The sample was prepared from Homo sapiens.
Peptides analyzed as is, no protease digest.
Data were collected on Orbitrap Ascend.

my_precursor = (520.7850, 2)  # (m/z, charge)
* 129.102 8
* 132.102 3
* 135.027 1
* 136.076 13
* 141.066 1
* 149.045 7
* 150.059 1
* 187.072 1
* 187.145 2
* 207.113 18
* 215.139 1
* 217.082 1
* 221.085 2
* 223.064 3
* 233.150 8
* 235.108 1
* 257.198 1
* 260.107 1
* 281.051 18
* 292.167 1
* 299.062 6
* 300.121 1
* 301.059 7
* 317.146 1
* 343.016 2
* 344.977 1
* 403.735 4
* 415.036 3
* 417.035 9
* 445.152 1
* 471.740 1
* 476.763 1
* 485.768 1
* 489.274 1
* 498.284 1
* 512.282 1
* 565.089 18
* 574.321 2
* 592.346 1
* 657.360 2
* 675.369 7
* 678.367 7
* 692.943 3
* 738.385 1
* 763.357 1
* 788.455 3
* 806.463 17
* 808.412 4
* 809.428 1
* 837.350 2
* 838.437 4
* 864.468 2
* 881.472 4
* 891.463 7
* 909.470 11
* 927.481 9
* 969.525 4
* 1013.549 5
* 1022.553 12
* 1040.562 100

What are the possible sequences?
1. AYKKTSETL	firm

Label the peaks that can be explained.
m/z 132.102: y1
m/z 136.076: immonium Y
m/z 207.113: a2
m/z 215.139: y2-H2O
m/z 233.150: y2
m/z 235.108: b2
m/z 403.735: y7(2+)
m/z 592.346: b5
m/z 678.367: y6
m/z 788.455: y7-H2O
m/z 806.463: y7
m/z 881.472: a8
m/z 891.463: b8-H2O
m/z 909.470: b8
m/z 969.525: y8
m/z 1040.562: parent

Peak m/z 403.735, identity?
The ion observed at m/z 403.735 is y7(2+). It represents the last 7 residues (KKTSETL), charge 2+.

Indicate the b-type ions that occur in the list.
b2, b5 and b8.